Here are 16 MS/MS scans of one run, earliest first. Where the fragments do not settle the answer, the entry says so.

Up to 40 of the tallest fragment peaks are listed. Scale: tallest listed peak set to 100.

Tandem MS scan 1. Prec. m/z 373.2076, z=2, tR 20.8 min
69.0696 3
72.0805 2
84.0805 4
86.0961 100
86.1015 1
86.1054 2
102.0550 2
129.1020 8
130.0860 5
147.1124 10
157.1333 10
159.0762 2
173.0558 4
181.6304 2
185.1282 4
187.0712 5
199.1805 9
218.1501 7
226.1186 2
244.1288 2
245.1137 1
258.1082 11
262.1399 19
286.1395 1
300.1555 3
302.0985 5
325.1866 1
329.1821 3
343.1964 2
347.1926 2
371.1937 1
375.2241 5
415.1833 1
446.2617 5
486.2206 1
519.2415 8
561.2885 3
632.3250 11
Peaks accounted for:
Imm-L/I	86.0961
y2	262.1399
y6	632.3250
internal ADA	258.1082
a2	157.1333
y1	147.1124
y1-H2O	129.1020
y4	446.2617
y1-NH3	130.0860
y3	375.2241
internal AD	187.0712
Imm-K-NH3	84.0805
b2	185.1282
b3	300.1555
y5	561.2885
y2-H2O	244.1288
internal AD-CO	159.0762
a4	343.1964
b4	371.1937
internal DAID	415.1833
y2-NH3	245.1137
Peptide: IADAIDK (near certain)
Modifications: none | Calculated mass: 744.4018 Da | Matched intensity: 80% | Neutral mass: 744.401 Da | Peptide ends: one end was not made by the enzyme | Order not fixed by the main ion series: none

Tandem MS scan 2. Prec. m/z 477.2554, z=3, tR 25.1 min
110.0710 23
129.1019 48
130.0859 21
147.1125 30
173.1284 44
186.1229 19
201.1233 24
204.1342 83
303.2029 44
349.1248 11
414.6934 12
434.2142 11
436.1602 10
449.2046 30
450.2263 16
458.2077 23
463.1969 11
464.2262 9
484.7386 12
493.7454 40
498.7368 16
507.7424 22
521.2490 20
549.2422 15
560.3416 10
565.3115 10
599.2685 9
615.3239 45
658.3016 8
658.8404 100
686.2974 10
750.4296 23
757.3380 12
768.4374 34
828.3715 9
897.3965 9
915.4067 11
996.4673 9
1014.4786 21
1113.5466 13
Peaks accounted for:
y14++	658.8404
y2	204.1342
y1-H2O	129.1019
y13++	615.3239
a2	173.1284
y3	303.2029
y8	768.4374
y1	147.1125
b2	201.1233
Imm-H	110.0710
y8-H2O	750.4296
y1-NH3	130.0859
a6	521.2490
y2-H2O	186.1229
b6	549.2422
internal GGD[Dehydrated]H	349.1248
y6	560.3416
b10++	464.2262
Peptide: LSGGD[Dehydrated]HIHAGTVVGK (very likely)
Modifications: dehydration on D5 | Calculated mass: 1428.7474 Da | Matched intensity: 65% | Protein's organism: Arabidopsis thaliana | Neutral mass: 1428.744 Da | Order not fixed by the main ion series: G3-H6, H8-A9, T11-V12

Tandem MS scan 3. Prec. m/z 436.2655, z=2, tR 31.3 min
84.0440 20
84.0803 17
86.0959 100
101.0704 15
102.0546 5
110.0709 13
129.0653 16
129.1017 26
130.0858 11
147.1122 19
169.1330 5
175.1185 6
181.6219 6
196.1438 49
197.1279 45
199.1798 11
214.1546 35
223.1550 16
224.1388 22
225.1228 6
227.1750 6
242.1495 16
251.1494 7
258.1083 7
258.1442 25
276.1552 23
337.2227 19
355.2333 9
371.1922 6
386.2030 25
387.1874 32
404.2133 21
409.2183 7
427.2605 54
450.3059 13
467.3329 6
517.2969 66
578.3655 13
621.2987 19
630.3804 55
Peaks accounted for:
Imm-L/I	86.0959
y4	517.2969
y5	630.3804
p-H2O++	427.2605
a2	214.1546
y3-NH3	387.1874
y1-H2O	129.1017
y3-H2O	386.2030
y2-H2O	258.1442
y2	276.1552
b2-H2O	224.1388
y3	404.2133
Imm-E-H2O	84.0440
y1	147.1122
b3-H2O	337.2227
Imm-K-NH3	84.0803
b2	242.1495
a1	101.0704
b4-H2O	450.3059
b5-H2O	578.3655
internal II-CO	199.1798
y1-NH3	130.0858
b3	355.2333
internal QE	258.1083
b2-NH3	225.1228
internal II	227.1750
internal LQE	371.1922
Imm-E	102.0546
Peptide: QIILQEK (near certain)
Modifications: none | Calculated mass: 870.5175 Da | Matched intensity: 78% | Neutral mass: 870.516 Da | Peptide ends: one end was not made by the enzyme | Order not fixed by the main ion series: Q1-I2

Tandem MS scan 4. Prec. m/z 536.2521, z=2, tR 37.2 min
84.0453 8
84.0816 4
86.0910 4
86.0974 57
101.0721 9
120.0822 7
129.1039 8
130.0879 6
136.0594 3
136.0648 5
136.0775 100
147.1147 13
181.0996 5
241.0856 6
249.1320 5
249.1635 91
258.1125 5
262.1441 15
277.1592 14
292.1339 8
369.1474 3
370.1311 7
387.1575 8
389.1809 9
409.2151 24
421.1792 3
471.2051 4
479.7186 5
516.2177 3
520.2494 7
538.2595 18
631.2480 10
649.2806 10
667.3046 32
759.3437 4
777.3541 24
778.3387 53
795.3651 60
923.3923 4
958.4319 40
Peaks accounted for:
Imm-Y	136.0775
a2	249.1635
y6	795.3651
Imm-L/I	86.0974
y6-NH3	778.3387
y7	958.4319
y5	667.3046
y6-H2O	777.3541
y3	409.2151
y4	538.2595
y2	262.1441
b2	277.1592
y1	147.1147
Imm-Q	101.0721
y6-H2O++	389.1809
y1-H2O	129.1039
internal YQ	292.1339
Imm-E-H2O	84.0453
internal QEE	387.1575
y4-H2O	520.2494
Imm-F	120.0822
y1-NH3	130.0879
internal QE	258.1125
y7++	479.7186
Imm-K-NH3	84.0816
y7-NH3++	471.2051
internal QEE-H2O	369.1474
internal YQE	421.1792
Peptide: LYQEEFDK (near certain)
Modifications: none | Calculated mass: 1070.4920 Da | Matched intensity: 91% | Neutral mass: 1070.490 Da | Peptide ends: one end was not made by the enzyme | Order not fixed by the main ion series: none

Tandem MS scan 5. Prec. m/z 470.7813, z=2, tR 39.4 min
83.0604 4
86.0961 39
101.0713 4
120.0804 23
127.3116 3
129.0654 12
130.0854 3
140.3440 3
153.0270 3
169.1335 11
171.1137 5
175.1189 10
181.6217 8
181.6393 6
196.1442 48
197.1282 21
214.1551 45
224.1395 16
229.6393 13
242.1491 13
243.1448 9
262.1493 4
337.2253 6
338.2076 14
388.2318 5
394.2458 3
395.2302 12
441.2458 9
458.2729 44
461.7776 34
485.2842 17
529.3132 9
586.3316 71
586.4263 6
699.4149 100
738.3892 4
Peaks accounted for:
y7	699.4149
y6	586.3316
a2	214.1551
y4	458.2729
Imm-L/I	86.0961
p-H2O++	461.7776
internal PV	197.1282
b2-H2O	224.1395
b3-NH3	338.2076
y4++	229.6393
b2	242.1491
b4-NH3	395.2302
internal GA	129.0654
internal PV-CO	169.1335
y1	175.1189
y5	529.3132
y4-NH3	441.2458
b3-H2O	337.2253
internal LG	171.1137
y2	262.1493
a1	101.0713
b4-H2O	394.2458
Peptide: QILGAPVSR (near certain)
Modifications: none | Calculated mass: 939.5502 Da | Matched intensity: 78% | Neutral mass: 939.548 Da | Peptide ends: one end was not made by the enzyme | Order not fixed by the main ion series: Q1-I2, P6-V7

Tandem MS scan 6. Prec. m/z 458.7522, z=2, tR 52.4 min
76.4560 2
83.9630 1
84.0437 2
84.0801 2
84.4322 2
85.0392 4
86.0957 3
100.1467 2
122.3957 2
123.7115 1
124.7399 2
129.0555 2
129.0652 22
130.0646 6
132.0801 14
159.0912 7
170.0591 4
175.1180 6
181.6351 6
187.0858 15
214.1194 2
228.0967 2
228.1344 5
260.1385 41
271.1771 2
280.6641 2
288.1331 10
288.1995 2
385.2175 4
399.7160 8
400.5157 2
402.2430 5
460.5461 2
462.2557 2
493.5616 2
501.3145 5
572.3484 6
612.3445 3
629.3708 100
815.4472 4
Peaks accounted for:
y6	629.3708
a2	260.1385
internal GA	129.0652
b2	288.1331
y7-NH3++	399.7160
Imm-W	159.0912
y5	572.3484
y1	175.1180
y3	402.2430
internal NL	228.1344
y4	501.3145
y7	815.4472
y3-NH3	385.2175
y6-NH3	612.3445
Imm-L/I	86.0957
internal VN	214.1194
y2	288.1995
y2-NH3	271.1771
Peptide: TWGAVNLR (near certain)
Modifications: none | Calculated mass: 915.4926 Da | Matched intensity: 75% | Neutral mass: 915.490 Da | Peptide ends: one end was not made by the enzyme | Order not fixed by the main ion series: none

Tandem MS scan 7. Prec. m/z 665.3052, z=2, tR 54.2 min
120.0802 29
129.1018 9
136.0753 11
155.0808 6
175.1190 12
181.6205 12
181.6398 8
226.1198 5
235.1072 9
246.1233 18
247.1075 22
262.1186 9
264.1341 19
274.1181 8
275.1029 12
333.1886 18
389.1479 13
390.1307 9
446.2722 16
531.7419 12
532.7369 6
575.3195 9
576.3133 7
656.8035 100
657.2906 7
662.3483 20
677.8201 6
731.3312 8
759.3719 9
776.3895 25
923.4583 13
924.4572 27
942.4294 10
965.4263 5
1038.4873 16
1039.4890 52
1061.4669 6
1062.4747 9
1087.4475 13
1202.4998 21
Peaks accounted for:
Imm-F	120.0802
y7	776.3895
y6	662.3483
a2	264.1341
y3	333.1886
y4	446.2722
y9	1038.4873
y8	923.4583
b3-H2O	389.1479
y1	175.1190
b2-NH3	275.1029
Imm-Y	136.0753
b3-NH3	390.1307
y5	575.3195
internal FN	262.1186
b2-H2O	274.1181
Peptide: QYDFNSEIGTR (near certain)
Modifications: none | Calculated mass: 1328.5997 Da | Matched intensity: 38% | Neutral mass: 1328.596 Da | Peptide ends: one end was not made by the enzyme | Order not fixed by the main ion series: Q1-Y2, G9-T10

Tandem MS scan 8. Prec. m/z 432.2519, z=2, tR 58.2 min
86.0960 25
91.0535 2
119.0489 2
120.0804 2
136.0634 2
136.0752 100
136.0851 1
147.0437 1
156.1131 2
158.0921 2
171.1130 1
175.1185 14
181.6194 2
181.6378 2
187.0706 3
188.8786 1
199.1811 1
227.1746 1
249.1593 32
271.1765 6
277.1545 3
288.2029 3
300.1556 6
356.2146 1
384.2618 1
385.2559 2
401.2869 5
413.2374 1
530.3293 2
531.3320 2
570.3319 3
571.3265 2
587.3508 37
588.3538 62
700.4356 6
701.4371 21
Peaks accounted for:
Imm-Y	136.0752
y5	587.3508
a2	249.1593
Imm-L/I	86.0960
y1	175.1185
y6	700.4356
internal LGE	300.1556
y2-NH3	271.1765
y3	401.2869
internal GE	187.0706
b2	277.1545
y2	288.2029
y1-NH3	158.0921
y4	530.3293
internal IL-CO	199.1811
internal LG	171.1130
internal LGEI	413.2374
y3-NH3	384.2618
internal IL	227.1746
Peptide: YLGEILR (near certain)
Modifications: none | Calculated mass: 862.4913 Da | Matched intensity: 69% | Neutral mass: 862.489 Da | Peptide ends: one end was not made by the enzyme | Order not fixed by the main ion series: none

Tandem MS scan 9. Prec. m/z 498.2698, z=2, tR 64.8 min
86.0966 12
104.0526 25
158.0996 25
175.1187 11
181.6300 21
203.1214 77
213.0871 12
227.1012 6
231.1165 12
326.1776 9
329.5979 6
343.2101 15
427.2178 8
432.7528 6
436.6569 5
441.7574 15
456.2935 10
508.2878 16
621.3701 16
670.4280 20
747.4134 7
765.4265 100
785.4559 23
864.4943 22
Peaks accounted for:
y7	765.4265
a2	203.1214
Imm-M	104.0526
y8	864.4943
y4	508.2878
y5	621.3701
Imm-L/I	86.0966
b2	231.1165
y1	175.1187
y7-H2O	747.4134
y8++	432.7528
Peptide: MVGSISFVR (near certain)
Modifications: none | Calculated mass: 994.5270 Da | Matched intensity: 63% | Neutral mass: 994.525 Da | Peptide ends: one end was not made by the enzyme | Order not fixed by the main ion series: G3-S4, S6-V8

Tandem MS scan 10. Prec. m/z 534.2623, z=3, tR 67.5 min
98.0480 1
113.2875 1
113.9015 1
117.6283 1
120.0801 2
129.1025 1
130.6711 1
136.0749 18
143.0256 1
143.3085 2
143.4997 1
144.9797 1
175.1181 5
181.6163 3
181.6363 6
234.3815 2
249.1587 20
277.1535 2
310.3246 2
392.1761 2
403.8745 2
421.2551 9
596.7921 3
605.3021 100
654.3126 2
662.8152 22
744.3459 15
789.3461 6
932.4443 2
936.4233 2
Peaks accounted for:
y10++	605.3021
y11++	662.8152
a2	249.1587
Imm-Y	136.0749
y12++	744.3459
y3	421.2551
y1	175.1181
y10-NH3++	596.7921
b2	277.1535
b3	392.1761
Imm-F	120.0801
Peptide: LYDPYREGADFVR (very likely)
Modifications: none | Calculated mass: 1599.7682 Da | Matched intensity: 84% | Neutral mass: 1599.765 Da | Peptide ends: one end was not made by the enzyme | Order not fixed by the main ion series: P4-D10, F11-V12

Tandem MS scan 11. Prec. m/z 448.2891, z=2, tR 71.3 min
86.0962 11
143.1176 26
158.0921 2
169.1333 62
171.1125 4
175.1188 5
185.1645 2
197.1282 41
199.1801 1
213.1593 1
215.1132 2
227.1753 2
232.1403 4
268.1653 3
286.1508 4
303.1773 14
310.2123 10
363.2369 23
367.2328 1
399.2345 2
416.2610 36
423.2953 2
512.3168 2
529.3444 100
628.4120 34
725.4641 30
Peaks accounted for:
y5	529.3444
internal PV-CO	169.1333
internal PV	197.1282
y4	416.2610
y6	628.4120
y7	725.4641
a2	143.1176
y7++	363.2369
y3	303.1773
Imm-L/I	86.0962
internal LPV	310.2123
y1	175.1188
y3-NH3	286.1508
b2	171.1125
y2	232.1403
b3	268.1653
y2-NH3	215.1132
y1-NH3	158.0921
internal LPVI	423.2953
y4-NH3	399.2345
internal IL	227.1753
y5-NH3	512.3168
internal VI-CO	185.1645
b4	367.2328
internal IL-CO	199.1801
internal VI	213.1593
Peptide: GLPVILAGR (near certain)
Modifications: none | Calculated mass: 894.5651 Da | Matched intensity: 100% | Protein's organism: Arabidopsis thaliana | Neutral mass: 894.564 Da | Peptide ends: one end was not made by the enzyme | Order not fixed by the main ion series: G1-L2

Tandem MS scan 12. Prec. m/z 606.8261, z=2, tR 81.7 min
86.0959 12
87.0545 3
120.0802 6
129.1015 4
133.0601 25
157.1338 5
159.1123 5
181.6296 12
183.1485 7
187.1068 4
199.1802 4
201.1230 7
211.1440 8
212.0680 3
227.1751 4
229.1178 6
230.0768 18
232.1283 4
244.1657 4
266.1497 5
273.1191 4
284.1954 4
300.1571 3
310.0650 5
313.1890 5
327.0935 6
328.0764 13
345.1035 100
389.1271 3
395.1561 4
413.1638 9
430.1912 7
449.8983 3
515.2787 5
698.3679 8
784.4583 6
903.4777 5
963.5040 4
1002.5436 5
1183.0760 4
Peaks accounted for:
y1	133.0601
Imm-L/I	86.0959
b7	698.3679
y5	515.2787
b10-H2O	963.5040
b2	227.1751
y2	232.1283
b3	284.1954
a2	199.1802
Imm-N	87.0545
Peptide: LLGVEGEPVSVN (very likely)
Modifications: none | Calculated mass: 1211.6398 Da | Matched intensity: 21% | Neutral mass: 1211.638 Da | Peptide ends: one end was not made by the enzyme | Order not fixed by the main ion series: V4-E7, P8-S10

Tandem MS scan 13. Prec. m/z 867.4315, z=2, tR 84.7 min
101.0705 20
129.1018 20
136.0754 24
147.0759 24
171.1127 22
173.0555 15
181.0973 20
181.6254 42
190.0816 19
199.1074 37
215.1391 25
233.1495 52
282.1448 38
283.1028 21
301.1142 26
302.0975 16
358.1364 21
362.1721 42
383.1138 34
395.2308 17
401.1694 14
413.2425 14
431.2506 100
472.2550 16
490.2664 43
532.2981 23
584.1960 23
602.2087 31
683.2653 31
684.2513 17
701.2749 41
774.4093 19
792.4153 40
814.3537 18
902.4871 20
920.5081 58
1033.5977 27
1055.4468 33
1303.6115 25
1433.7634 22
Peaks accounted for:
y4	431.2506
y8	920.5081
y2	233.1495
internal KPYT	490.2664
internal PYT	362.1721
b7	701.2749
y7	792.4153
internal TP	199.1074
b6	602.2087
b7-H2O	683.2653
y9	1033.5977
b3	301.1142
b12	1303.6115
y2-H2O	215.1391
Imm-Y	136.0754
b6-H2O	584.1960
y5	532.2981
internal TP-CO	171.1127
y13	1433.7634
b3-H2O	283.1028
b4	358.1364
internal TP-H2O	181.0973
Imm-Q	101.0705
y7-H2O	774.4093
b8	814.3537
b7-NH3	684.2513
internal GED	302.0975
b2	173.0555
internal GEDV	401.1694
y4-H2O	413.2425
Peptide: DGQGEDVIKPYTPTTL (near certain)
Modifications: none | Calculated mass: 1732.8519 Da | Matched intensity: 77% | Neutral mass: 1732.848 Da | Peptide ends: one end was not made by the enzyme | Order not fixed by the main ion series: D1-G2, E5-D6, P10-Y11, P13-T14, T15-L16

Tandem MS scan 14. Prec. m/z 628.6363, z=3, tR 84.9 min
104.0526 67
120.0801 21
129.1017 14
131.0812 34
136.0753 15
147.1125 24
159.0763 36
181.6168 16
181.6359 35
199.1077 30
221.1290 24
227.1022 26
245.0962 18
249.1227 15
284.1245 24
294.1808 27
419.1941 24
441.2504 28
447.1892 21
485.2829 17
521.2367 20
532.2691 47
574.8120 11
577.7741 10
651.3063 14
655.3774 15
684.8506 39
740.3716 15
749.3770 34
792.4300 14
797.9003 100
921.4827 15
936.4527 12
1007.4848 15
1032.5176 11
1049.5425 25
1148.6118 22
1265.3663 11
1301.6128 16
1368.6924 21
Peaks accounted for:
y13++	797.9003
Imm-M	104.0526
y13+++	532.2691
y11++	684.8506
b2	159.0763
y12++	749.3770
a2	131.0812
internal PE-CO	199.1077
y3	441.2504
y2	294.1808
internal PE	227.1022
y8	1049.5425
internal PEG	284.1245
y1	147.1125
y3++	221.1290
y9	1148.6118
Imm-F	120.0801
y11	1368.6924
internal PEGY	447.1892
y5	655.3774
y12-H2O++	740.3716
Imm-Y	136.0753
y7	921.4827
y1-H2O	129.1017
y6	792.4300
y8-NH3	1032.5176
y9++	574.8120
Peptide: SAMPEGYVQEHTIFFK (likely)
Neutral mass: 1882.887 Da

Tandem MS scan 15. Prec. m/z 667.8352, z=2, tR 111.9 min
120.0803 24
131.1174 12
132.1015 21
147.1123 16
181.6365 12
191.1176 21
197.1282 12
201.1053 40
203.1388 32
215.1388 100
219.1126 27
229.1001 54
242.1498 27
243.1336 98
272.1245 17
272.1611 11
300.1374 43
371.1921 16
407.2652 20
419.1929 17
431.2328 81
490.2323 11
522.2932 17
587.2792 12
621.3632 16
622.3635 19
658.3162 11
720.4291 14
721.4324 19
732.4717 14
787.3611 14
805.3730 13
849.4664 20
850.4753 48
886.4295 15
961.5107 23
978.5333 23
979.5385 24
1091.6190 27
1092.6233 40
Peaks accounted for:
y4	431.2328
internal PMA	300.1374
b2-H2O	201.1053
y2	203.1388
b2	219.1126
Imm-F	120.0803
a2	191.1176
y1	132.1015
b4	419.1929
internal AEA	272.1245
b9-H2O	886.4295
b8-H2O	787.3611
b8	805.3730
b5	490.2323
Peptide: AFAEALDSVPMAL (near certain)
Modifications: none | Calculated mass: 1333.6588 Da | Matched intensity: 35% | Neutral mass: 1333.656 Da | Peptide ends: one end was not made by the enzyme | Order not fixed by the main ion series: A1-F2, A3-E4, L6-S8, P10-M11

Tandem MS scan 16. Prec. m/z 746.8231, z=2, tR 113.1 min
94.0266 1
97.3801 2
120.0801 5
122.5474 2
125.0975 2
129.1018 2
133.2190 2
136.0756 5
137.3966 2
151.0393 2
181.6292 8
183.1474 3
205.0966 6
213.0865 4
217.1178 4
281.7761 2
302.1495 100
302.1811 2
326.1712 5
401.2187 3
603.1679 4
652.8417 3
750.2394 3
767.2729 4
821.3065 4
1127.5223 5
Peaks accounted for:
y2	302.1495
y1	205.0966
internal PDL	326.1712
Imm-F	120.0801
b7	767.2729
internal PD	213.0865
b6-NH3	603.1679
b7-NH3	750.2394
y3	401.2187
Peptide: GM[Oxidation]GEDNFPDLVPW (likely)
Neutral mass: 1491.632 Da

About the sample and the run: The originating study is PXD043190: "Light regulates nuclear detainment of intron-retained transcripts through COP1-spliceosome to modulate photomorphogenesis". Organism(s): Arabidopsis thaliana. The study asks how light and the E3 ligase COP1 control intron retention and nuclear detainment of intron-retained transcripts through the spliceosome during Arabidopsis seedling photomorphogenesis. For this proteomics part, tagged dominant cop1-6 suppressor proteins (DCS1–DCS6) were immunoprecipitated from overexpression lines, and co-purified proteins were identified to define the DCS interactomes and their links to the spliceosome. Experimental condition: genotype: DCS2 overexpression (YFP tag); treatment: immunoprecipitation bait DCS2 (YFP tag). Proteins were subjected to digestion with trypsin. Spectra were acquired by HCD fragmentation; the instrument was Orbitrap Fusion.